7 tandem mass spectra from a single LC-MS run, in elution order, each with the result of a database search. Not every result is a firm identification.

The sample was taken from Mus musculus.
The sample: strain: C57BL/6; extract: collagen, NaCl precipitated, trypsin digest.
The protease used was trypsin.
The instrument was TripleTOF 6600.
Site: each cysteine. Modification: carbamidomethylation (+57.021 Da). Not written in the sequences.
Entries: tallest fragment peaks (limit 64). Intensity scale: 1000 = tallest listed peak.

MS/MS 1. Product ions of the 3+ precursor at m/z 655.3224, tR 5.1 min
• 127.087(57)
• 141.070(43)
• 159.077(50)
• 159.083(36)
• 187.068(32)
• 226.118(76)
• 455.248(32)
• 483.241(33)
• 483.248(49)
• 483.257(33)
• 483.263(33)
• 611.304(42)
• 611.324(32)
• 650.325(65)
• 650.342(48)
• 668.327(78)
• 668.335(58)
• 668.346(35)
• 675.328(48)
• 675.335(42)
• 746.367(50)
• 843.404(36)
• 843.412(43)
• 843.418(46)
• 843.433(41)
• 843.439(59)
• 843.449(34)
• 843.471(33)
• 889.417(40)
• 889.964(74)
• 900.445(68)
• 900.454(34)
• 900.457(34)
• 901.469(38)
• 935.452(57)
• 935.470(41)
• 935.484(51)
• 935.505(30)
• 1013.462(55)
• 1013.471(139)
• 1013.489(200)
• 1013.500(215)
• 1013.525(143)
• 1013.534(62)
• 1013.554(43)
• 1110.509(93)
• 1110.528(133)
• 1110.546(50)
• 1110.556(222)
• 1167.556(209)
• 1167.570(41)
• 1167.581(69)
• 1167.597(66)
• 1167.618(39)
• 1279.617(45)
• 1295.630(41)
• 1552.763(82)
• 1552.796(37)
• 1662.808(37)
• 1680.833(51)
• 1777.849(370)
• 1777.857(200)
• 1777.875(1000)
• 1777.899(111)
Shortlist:
- GEPGATGVQGPP[+15.9949]GPAGEEGKR 75%
Precursor neutral mass: 1962.945 Da
Explained peaks:
1777.875 y19
1110.556 y11
1013.500 y10
1552.763 y16
226.118 internal PGA
1680.833 y18
159.077 a2
746.367 y7
675.335 y6
1167.570 y12
843.433 y8
1295.630 y13
1662.808 y18-H2O
900.454 y9
483.257 internal PGATGV
187.068 b2

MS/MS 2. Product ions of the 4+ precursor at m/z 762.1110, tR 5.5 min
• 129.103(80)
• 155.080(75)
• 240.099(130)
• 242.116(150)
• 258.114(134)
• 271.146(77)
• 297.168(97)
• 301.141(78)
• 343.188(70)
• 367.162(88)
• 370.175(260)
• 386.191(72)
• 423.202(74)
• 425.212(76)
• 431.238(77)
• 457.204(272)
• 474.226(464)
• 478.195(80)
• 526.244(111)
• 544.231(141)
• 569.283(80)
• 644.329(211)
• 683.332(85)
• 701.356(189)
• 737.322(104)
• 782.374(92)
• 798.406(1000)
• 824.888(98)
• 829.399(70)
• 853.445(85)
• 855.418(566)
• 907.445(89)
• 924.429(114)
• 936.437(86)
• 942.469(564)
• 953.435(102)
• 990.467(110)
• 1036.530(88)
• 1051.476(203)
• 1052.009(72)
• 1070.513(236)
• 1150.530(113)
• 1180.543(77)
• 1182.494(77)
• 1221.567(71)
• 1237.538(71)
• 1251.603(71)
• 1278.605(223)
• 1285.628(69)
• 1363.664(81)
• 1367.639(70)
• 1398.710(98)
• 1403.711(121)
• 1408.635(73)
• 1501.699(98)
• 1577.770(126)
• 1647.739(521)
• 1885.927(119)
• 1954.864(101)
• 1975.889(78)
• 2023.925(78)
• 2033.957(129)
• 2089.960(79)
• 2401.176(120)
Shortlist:
- GPSGAP[+15.9949]GPDGNKGEAGAVGAPGSAGASGPGGLP[+15.9949]GER 30%
Precursor neutral mass: 3044.415 Da
Explained peaks:
798.406 y8
855.418 y9
942.469 y10
474.226 y4
457.204 y4-NH3
370.175 b5
1070.513 y12
644.329 y6
1051.476 b12
701.356 y7
242.116 b3
526.244 b12 2+
683.332 y16-NH3 2+
1975.889 b24
155.080 b2
1237.538 b14
1221.567 b31-NH3 2+
1285.628 y15

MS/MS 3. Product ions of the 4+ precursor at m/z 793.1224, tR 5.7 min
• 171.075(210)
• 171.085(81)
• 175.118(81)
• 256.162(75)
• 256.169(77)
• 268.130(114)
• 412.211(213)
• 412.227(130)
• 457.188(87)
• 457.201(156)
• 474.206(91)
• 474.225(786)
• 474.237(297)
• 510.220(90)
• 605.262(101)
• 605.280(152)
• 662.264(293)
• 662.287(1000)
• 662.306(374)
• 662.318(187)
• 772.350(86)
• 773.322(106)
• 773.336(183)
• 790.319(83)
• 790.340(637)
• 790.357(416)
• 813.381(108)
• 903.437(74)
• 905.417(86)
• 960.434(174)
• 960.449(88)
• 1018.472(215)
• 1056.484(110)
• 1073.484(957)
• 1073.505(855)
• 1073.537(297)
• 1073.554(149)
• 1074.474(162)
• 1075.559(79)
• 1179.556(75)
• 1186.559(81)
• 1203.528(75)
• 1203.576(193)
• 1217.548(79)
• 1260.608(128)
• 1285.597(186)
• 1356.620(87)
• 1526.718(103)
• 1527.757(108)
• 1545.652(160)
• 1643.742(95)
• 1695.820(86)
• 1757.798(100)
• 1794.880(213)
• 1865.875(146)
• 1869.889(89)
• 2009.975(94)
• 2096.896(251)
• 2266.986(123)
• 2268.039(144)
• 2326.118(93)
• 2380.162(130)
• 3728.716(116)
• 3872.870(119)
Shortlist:
- GGAGPP[+15.9949]GPEGGKGPAGPP[+15.9949]GPP[+15.9949]GASGSP[+15.9949]GLQGMP[+15.9949]GER 35%
Precursor neutral mass: 3168.460 Da
Explained peaks:
662.287 y6
1073.505 y10
474.225 y4
790.357 y7
1018.472 b13-NH3
1203.576 b15
457.201 y4-NH3
605.280 y5
1865.875 b23
2380.162 b29
1260.608 b16
268.130 internal GPP[+15.9949]
1056.484 y10-NH3
813.381 y17-NH3 2+
773.322 y7-NH3
960.449 y9
772.350 y7-H2O
1186.559 b15-NH3
175.118 y1
1217.548 y12
903.437 y8

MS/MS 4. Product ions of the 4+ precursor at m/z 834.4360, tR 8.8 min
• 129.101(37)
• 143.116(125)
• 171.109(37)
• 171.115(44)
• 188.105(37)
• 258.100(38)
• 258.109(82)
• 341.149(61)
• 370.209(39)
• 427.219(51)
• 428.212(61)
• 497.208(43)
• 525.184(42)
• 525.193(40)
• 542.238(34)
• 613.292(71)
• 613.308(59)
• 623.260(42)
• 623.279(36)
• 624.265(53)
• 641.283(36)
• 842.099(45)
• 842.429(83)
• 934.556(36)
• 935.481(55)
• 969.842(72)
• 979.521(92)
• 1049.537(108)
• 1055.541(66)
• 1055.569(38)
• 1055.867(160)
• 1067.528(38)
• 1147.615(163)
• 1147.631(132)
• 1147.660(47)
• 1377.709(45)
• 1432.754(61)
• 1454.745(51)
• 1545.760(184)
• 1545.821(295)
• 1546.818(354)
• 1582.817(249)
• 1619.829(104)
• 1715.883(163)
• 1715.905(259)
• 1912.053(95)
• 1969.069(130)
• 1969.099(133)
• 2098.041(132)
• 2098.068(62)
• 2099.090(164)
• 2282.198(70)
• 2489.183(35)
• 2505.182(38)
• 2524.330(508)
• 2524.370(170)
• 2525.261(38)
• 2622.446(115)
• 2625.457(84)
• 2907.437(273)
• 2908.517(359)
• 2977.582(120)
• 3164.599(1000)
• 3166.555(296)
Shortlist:
- GLP[+15.9949]GSP[+15.9949]GNVGPSGKEGPVGLP[+15.9949]GIDGRP[+15.9949]GPIGPAGPR 30%
Precursor neutral mass: 3333.715 Da
Explained peaks:
3164.599 y34
2524.330 y27
1546.818 y16 isotope
1545.821 y16
1715.905 y18
1582.817 y34 2+
1055.867 y34 3+ isotope
1147.631 y12
1969.069 y21
143.116 a2
1049.537 y22 2+
1619.829 b18
1912.053 y20
842.429 y27 3+ isotope
258.109 internal P[+15.9949]GS
969.842 y31 3+
1055.541 y34 3+
2098.068 y22
1432.754 y15
428.212 b5
842.099 y27 3+
171.115 b2
370.209 internal PSGK

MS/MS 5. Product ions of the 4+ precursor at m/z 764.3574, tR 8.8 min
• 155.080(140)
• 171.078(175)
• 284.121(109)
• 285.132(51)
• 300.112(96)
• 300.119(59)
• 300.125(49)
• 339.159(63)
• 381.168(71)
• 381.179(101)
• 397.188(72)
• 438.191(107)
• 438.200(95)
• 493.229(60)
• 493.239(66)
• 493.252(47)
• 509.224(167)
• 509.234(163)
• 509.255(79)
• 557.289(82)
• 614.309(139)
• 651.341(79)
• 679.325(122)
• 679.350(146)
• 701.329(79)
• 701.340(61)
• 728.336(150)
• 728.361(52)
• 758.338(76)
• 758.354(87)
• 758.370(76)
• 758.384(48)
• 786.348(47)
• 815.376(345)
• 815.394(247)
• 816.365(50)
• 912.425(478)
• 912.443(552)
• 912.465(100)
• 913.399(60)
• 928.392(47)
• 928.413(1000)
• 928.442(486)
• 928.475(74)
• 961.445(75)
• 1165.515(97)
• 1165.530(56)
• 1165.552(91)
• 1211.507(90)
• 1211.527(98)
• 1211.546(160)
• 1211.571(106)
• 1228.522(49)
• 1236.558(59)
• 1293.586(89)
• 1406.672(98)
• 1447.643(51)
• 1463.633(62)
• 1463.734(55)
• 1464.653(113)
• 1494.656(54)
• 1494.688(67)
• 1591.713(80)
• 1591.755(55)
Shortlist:
- GLP[+15.9949]GPP[+15.9949]GAP[+15.9949]GPQGFQGPPGEPGEP[+15.9949]GGSGPMGPR 30%
Precursor neutral mass: 3053.400 Da
Explained peaks:
928.442 y10
815.376 y9
509.234 internal P[+15.9949]GPP[+15.9949]GA
1211.546 y13
679.350 b8
614.309 y6
381.179 internal P[+15.9949]GPP[+15.9949]
1406.672 b15
438.200 internal P[+15.9949]GPP[+15.9949]G
758.354 y8
557.289 y5
1591.713 y17
701.340 y7
300.119 internal GEP[+15.9949]
1494.656 y16
816.365 y18-NH3 2+

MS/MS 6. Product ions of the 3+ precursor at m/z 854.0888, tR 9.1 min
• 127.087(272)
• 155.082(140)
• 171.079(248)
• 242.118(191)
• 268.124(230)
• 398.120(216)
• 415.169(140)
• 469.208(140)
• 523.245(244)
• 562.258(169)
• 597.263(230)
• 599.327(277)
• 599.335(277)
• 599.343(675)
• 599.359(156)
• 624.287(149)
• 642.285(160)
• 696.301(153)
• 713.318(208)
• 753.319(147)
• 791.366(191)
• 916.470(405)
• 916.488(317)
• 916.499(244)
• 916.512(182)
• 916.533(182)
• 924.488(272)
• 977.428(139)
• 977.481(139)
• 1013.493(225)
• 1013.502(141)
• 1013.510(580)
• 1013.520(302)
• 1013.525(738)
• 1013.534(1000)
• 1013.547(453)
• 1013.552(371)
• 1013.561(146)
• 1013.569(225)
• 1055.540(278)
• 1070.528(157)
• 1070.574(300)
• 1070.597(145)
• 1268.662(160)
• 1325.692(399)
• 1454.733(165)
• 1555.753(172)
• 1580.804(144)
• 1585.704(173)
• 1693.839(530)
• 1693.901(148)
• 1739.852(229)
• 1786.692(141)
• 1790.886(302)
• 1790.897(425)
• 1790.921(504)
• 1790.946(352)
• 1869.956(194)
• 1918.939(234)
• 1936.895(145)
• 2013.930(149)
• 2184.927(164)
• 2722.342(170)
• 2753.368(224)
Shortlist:
- GNDGAVGAAGPP[+15.9949]GPTGPTGPP[+15.9949]GFPGAVGAK 35%
Precursor neutral mass: 2559.245 Da
Explained peaks:
1693.839 y19
1013.547 y11
1790.897 y20
1325.692 y15
916.488 y10
1070.574 y12
1918.939 y22
713.318 b9
642.285 b8
1268.662 y14
599.359 y7
696.301 b9-NH3
753.319 b10-NH3
1580.804 y18

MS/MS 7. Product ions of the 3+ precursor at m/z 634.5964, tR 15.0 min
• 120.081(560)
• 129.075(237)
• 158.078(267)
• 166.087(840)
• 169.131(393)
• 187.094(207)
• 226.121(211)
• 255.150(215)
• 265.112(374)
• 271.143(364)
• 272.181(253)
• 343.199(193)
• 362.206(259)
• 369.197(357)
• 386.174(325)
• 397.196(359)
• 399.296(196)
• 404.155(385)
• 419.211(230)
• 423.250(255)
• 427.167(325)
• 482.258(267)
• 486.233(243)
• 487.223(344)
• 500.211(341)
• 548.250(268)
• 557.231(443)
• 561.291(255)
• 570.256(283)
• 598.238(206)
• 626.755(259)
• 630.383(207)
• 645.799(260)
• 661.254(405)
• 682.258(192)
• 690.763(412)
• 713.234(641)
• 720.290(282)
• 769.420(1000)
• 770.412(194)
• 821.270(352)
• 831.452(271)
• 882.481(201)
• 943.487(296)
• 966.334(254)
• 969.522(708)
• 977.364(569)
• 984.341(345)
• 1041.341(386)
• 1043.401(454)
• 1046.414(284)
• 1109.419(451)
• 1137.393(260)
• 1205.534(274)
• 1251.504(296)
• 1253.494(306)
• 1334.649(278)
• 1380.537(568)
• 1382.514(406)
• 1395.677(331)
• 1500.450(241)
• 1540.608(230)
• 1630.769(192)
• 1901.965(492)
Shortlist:
- DKCPCCYGPLECPVF 99%
Calculated monoisotopic mass: 1900.7616 Da
Intensity explained: 27%
Backbone bonds with an ion: 9 of 14
Precursor neutral mass: 1900.767 Da
Explained peaks:
166.087 y1
1380.537 b11
120.081 Imm-F
690.763 b11 2+
661.254 b5
1041.341 b8
404.155 b3
821.270 b6
984.341 b7
500.211 y12 3+
1251.504 b10
362.206 y3
966.334 b7-H2O
226.121 b2-H2O
682.258 b11-NH3 2+